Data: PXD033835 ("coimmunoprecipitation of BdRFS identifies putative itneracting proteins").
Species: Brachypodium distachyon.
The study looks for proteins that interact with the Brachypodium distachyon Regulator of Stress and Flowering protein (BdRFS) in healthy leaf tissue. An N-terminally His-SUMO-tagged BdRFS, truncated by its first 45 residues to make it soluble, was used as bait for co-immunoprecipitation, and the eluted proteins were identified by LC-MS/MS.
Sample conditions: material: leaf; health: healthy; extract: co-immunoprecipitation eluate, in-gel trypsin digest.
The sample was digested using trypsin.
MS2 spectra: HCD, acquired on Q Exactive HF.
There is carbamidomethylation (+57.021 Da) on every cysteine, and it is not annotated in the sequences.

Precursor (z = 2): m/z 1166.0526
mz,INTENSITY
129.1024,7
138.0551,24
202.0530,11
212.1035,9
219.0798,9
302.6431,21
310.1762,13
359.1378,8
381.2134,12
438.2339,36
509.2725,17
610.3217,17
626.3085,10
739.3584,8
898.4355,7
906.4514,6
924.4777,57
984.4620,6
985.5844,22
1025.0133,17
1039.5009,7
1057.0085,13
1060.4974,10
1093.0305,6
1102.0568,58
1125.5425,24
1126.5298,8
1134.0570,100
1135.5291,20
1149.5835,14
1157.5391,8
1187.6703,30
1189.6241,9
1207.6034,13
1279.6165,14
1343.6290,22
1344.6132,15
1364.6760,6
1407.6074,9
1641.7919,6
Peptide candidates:
1. AM(+15.99)PNM(+15.99)LMFRPADGKETAGAYK (confidence 80%)
2. AM(+15.99)PNMLM(+15.99)FRPADGKETAGAYK (confidence 15%)
Too few site-determining ions to place the modification firmly.
Source protein: transketolase (LOC100837200, I1H1V5); Protein positions: 563-583
Interpreted peaks for the leading candidate: 1134.0570 = parent-64^2+; 924.4777 = y9; 438.2339 = y4; 1343.6290 = b12-64; 610.3217 = y6; 1025.0133 = y19-64^2+; 509.2725 = y5; 1057.0085 = y19^2+; 1207.6034 = y12; 310.1762 = y2; 381.2134 = y3; 1407.6074 = b12; 219.0798 = b2; 1157.5391 = parent-17^2+; 739.3584 = y7; 359.1378 = internal M(+15.99)PN; 129.1024 = y1-18; 1039.5009 = y10; 906.4514 = y9-18; 1641.7919 = y15